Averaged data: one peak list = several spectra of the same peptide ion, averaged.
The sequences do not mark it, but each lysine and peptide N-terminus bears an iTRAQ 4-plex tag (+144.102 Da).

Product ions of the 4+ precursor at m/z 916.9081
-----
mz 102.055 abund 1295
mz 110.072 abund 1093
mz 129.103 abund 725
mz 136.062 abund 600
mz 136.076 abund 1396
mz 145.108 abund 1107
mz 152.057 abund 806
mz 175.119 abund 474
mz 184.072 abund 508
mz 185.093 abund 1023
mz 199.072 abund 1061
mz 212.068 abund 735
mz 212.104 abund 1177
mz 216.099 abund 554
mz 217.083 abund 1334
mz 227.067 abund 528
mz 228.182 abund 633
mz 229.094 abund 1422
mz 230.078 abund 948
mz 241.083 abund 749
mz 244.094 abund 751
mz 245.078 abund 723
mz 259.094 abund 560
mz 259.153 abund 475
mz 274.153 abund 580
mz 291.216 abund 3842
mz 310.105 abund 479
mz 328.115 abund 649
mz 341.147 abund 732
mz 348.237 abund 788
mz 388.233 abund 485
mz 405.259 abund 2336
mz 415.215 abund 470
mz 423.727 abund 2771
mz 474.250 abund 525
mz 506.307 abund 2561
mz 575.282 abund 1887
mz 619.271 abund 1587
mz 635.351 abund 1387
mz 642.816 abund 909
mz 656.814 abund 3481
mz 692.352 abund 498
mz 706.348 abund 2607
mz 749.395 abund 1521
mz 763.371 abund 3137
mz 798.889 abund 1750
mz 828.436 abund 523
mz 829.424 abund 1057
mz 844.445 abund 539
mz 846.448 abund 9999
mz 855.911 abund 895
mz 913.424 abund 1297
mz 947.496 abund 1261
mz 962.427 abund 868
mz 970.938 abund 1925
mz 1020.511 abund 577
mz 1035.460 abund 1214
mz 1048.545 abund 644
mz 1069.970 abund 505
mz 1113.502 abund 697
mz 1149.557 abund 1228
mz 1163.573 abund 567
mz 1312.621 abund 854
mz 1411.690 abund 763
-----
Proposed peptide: ETEDKEEYVNANDDESSEEDTTPNETNK
Chance of being right: 99%
Also possible: none found
Modifications: only the fixed ones
Chemical formula: C140[13C]9H230N37[15N]3O67
Theoretical neutral mass: 3663.6033 Da
Share of listed intensity explained: 84%
Cleavages seen: 21 of 27
Taxon: Plasmodium falciparum
Order not shown by the fragments: T2-D4, K5-E6, S16-E19
Ions assigned:
y6 846.45
y1 291.22
b8(2+) 656.81
b10(2+) 763.37
y6(2+) 423.73
b9(2+) 706.35
y3 506.31
y2 405.26
b14(2+) 970.94
b7(2+) 575.28
b11(2+) 798.89
b4 619.27
y5 749.40
immonium Y 136.08
y4 635.35
ES internal 217.08
b13(2+) 913.42
immonium E 102.06
y7 947.50
b7 1149.56
b15(2+) 1035.46
PN internal 212.10
tag ion 145.11
ES-18 internal 199.07
y6-17 829.42
ND internal 230.08
b12(2+) 855.91
b14-17(2+) 962.43
b8 1312.62
b9 1411.69
NE internal 244.09
EE-18 internal 241.08
PNE internal 341.15
ED internal 245.08
y8 1048.55
b1 274.15
b6 1020.51
y9 1163.57
EE internal 259.09
TN internal 216.10
ED-18 internal 227.07
y7(2+) 474.25
y6-18 828.44
b16-18(2+) 1069.97
y2-17 388.23
y6-17(2+) 415.22

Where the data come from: Species: Plasmodium falciparum. Spectra were acquired by HCD fragmentation.